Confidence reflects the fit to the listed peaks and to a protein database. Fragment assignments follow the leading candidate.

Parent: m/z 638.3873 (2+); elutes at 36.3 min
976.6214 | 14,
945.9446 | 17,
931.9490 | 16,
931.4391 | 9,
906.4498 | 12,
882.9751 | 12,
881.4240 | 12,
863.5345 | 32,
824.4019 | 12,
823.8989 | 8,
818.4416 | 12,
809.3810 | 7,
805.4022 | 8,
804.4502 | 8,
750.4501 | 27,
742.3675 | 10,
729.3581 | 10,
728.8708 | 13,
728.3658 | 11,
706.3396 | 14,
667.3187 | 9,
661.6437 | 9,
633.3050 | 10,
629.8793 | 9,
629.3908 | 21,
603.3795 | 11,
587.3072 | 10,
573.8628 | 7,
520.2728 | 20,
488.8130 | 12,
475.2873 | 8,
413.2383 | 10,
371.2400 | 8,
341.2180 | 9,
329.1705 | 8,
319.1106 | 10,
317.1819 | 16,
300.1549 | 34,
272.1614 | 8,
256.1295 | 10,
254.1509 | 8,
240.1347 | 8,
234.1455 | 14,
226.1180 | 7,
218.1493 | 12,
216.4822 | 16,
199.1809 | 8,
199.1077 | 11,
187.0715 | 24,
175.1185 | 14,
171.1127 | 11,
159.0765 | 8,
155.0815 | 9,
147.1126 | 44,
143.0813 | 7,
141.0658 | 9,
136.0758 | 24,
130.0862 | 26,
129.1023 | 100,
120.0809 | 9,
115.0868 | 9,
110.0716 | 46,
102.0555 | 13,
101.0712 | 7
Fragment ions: 147.1126 [y1], 218.1493 [y2], 475.2873 [y4], 603.3795 [y5], 750.4501 [y6], 863.5345 [y7], 976.6214 [y8], 488.8130 [y8++], 573.8628 [y10++], 187.0715 [b2], 300.1549 [b3], 413.2383 [b4], 129.1023 [y1-H2O], 130.0862 [y1-NH3], 102.0555 [a1], 159.0765 [a2], 272.1614 [a3], 629.8793 [p-NH3++], 120.0809 [immonium F]
Hits:
1) EGIILFKEKAK, 99%
Calculated mass: 1274.7598 Da
Share of listed intensity explained: 43%
Bonds covered: 9 of 10
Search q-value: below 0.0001
Source protein: Lupus La protein homolog (Ssb, P32067)
Protein positions: 269-279
Neutral mass: 1274.760 Da

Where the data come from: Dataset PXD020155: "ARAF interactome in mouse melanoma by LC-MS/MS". organism=Mus musculus. Sample conditions: strain: NRAS-mutated mouse melanoma cells; material: cultured melanoma cells; medium: HAM F-12 with 10% fetal bovine serum; extract: anti-ARAF immunoprecipitation, on-bead tryptic digest. The peptides come from proteins digested with trypsin. Acquisition: HCD on Q Exactive HF-X.